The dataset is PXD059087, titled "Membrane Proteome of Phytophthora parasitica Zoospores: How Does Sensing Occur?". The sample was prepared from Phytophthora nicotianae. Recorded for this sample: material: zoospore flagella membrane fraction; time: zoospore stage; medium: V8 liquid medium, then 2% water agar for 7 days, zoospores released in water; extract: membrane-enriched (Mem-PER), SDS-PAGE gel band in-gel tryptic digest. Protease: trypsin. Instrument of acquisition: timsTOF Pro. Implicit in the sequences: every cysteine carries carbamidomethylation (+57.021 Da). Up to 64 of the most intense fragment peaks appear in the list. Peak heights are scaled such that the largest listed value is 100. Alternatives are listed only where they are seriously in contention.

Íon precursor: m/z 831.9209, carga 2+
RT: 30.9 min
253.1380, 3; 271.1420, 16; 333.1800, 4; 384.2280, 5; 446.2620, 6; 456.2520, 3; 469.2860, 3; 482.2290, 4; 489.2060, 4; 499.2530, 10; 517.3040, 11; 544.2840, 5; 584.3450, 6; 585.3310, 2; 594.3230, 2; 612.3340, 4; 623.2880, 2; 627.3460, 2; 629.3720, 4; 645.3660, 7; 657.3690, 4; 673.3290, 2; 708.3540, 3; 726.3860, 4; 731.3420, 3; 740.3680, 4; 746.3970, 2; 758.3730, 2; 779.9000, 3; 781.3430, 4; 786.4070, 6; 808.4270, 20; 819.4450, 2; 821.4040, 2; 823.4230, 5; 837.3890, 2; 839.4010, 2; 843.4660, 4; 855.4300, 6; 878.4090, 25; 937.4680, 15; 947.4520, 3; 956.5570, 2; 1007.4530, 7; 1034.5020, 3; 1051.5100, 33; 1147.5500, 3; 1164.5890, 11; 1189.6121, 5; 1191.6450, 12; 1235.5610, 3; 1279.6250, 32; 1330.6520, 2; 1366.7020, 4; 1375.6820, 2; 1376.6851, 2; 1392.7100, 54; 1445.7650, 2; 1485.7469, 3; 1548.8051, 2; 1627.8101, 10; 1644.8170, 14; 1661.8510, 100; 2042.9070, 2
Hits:
1. NGVIDLNEYQALDAK (prob. 0.99)
Modifications: none
Formula: C72H115N19O26
Mass error: +0.7 ppm
Share of listed intensity explained: 52%
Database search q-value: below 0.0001
Peaks accounted for: 271.1420 b3, 333.1800 y3, 384.2280 b4, 446.2620 y4, 456.2520 int(IDLN), 482.2290 b5-17, 499.2530 b5, 517.3040 y5, 584.3450 a6, 594.3230 b6-18, 612.3340 b6, 627.3460 y6-18, 645.3660 y6, 726.3860 b7, 746.3970 y13^2+, 808.4270 y7, 823.4230 precursor-17^2+, 855.4300 b8, 937.4680 y8, 1034.5020 y9-17, 1051.5100 y9, 1147.5500 y10-17, 1164.5890 y10, 1279.6250 y11, 1330.6520 b12, 1375.6820 y12-17, 1376.6851 y12-17 M+1, 1392.7100 y12, 1548.8051 y14
Probably co-isolated: AILMDLEPGTM(ox)DSVR/2 at m/z 832.41, with 544.2840 b5, 623.2880 y5, 657.3690 b6, 786.4070 b7, 878.4090 y8, 1007.4530 y9, 1235.5610 y11